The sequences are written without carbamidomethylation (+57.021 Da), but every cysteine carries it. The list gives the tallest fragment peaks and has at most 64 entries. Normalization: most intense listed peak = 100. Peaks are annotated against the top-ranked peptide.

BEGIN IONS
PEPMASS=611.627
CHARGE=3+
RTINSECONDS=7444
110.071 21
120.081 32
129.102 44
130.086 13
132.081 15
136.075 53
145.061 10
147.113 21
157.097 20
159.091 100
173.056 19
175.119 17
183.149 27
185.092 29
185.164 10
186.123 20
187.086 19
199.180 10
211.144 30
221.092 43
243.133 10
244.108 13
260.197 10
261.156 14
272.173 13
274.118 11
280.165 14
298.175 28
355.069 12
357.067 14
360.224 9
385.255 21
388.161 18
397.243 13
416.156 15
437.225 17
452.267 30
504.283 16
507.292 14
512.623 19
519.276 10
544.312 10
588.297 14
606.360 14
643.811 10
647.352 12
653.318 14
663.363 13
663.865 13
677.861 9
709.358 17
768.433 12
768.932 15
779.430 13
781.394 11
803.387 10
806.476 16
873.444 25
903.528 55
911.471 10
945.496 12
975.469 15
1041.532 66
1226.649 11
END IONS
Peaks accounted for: 147.113 -> y1+, 260.197 -> y2+, 504.283 -> y4+, 781.394 -> y6+, 975.469 -> y8+, 588.297 -> y10++, 709.358 -> y12++, 173.056 -> b2+, 416.156 -> b4+, 129.102 -> y1-H2O+, 130.086 -> y1-NH3+, 911.471 -> y8-CH4SO+, 643.811 -> y11-H2O++, 145.061 -> a2+, 388.161 -> a4+, 110.071 -> immonium H, 136.075 -> immonium Y, 159.091 -> immonium W
First choice: DGGWIESIGHYNPM(+15.99)IK
ID confidence: 99%
Not ruled out: none
PTMs: oxidation on M14
Molecular formula: C82H121N21O25S
Monoisotopic mass: 1831.8563 Da
Cleavages seen: 8 of 15
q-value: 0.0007
Observed mass: 1831.859 Da
Residues whose order the peaks leave open: D1-G2, G3-W4, I5-E6, S7-I8, G9-H10, Y11-N12, P13-M14
Probable co-eluting peptide: YGVPSLVFVNK [z=2] - 221.092 -> b2+, 261.156 -> y2+, 360.224 -> y3+, 507.292 -> y4+, 606.360 -> y5+, 806.476 -> y7+, 903.528 -> y8+

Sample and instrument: Sample conditions: organism: microbial mat metagenome (Epsilon- and Gammaproteobacteria); material: filamentous microbial biofilm; setting: shallow-water marine gas vent, about 3 m depth; extract: total protein, Laemmli buffer and urea, in-gel trypsin digest; method: label-free nanoLC-MS/MS, C18, Q Exactive HF, data-dependent acquisition. The peptides come from proteins digested with trypsin.